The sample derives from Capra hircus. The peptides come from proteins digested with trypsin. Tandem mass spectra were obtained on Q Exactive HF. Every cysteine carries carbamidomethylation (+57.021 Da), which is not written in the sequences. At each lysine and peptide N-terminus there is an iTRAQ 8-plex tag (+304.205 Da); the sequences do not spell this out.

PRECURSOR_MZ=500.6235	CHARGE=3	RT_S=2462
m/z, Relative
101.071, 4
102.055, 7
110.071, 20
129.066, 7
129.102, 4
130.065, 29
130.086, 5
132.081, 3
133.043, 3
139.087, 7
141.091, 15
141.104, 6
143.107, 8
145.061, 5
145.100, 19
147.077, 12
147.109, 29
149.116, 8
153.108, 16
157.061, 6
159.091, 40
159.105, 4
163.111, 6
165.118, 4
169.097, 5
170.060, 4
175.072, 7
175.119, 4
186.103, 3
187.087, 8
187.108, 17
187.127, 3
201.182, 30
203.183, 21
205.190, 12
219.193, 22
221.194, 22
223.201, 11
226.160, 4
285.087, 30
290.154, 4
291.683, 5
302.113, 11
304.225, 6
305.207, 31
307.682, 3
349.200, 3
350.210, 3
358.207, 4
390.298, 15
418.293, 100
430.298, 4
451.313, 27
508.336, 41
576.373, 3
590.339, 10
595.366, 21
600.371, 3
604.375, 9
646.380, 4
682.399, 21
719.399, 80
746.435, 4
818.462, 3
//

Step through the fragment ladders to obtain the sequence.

The precursor sits at m/z 500.6235 with charge 3+, so the neutral mass is 1498.849 Da.

In the y series, reading runs from the C-terminus and begins at water plus a proton (19.018):
y1 451.313: +432.295 = K(+304.21)
y2 508.336: +57.023 = G
y3 595.366: +87.030 = S
y4 682.399: +87.033 = S
Whole peptide (MH+) minus the last y ion: 817.46 = a gap, not read here

b series, N-terminal end first, starting from the mass of a proton (1.007):
b1 418.293: +417.286 = L/I with the terminal +304.21
b2 604.375: +186.082 = W
b3 719.399: +115.024 = D
b4 818.462: +99.063 = V

Matched to IWDVSSGK, 1498.861 Da calc. These steps cannot tell L from I.

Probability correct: 0.99
Matched peaks:
  451.313 y(1)
  226.160 y(1)(2+)
  508.336 y(2)
  595.366 y(3)
  682.399 y(4)
  418.293 b(1)
  604.375 b(2)
  719.399 b(3)
  818.462 b(4)
  390.298 a(1)
  576.373 a(2)
  145.061 internal SG
  147.077 internal SS-CO
  157.061 internal SS-H2O
  169.097 internal VS-H2O
  175.072 internal SS
  187.108 internal VS
  302.113 internal WD
  159.091 imm. W
  305.207 tag ion